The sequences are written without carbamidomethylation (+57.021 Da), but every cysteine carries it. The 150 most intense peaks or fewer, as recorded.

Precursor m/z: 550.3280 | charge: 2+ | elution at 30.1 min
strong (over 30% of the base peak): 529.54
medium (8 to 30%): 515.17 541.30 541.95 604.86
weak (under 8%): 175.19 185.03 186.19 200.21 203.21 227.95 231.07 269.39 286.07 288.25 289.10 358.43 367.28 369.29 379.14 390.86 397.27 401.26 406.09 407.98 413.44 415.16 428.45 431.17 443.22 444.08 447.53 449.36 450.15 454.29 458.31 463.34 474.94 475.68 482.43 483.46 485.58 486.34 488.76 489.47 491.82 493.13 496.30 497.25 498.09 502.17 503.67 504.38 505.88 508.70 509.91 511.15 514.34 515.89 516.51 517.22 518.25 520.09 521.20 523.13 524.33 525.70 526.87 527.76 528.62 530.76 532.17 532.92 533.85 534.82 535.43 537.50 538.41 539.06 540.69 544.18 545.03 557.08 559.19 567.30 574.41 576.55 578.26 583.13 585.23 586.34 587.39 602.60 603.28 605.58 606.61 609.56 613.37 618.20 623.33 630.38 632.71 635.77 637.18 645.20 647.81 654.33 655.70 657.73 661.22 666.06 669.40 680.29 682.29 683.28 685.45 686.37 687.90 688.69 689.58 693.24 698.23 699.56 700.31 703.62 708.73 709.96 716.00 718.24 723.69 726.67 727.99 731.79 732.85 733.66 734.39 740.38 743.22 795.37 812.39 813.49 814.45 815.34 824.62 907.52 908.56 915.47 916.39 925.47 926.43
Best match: LATEVANILR
Est. probability: 0.99
Elemental formula: C48H86N14O15; Calculated monoisotopic mass: 1098.6397 Da; Cleavages seen: 5 of 9; Source protein: Large ribosomal subunit protein uL13 (rplM, A0AAC9W2N6); Species: Eubacterium limosum
Explained peaks: 541.30 [parent-H2O++] | 515.17 [y4] | 458.31 [y8++] | 586.34 [y5] | 514.34 [b5] | 915.47 [y8] | 685.45 [y6] | 288.25 [y2] | 449.36 [y8-H2O++] | 587.39 [y5 iso1] | 686.37 [y6 iso1] | 916.39 [y8 iso1]

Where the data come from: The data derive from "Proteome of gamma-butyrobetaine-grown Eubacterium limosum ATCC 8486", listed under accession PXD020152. The analysed material came from Eubacterium limosum. Recorded for this sample: strain: ATCC 8486; genome: CP019962.1; material: cells; treatment: gamma-butyrobetaine as growth substrate; dose: 50 mM; medium: defined anaerobic low salt medium. The sample was digested using trypsin. MS instrument: Orbitrap Fusion. Fragment masses are of low resolution, good to about 0.5 m/z.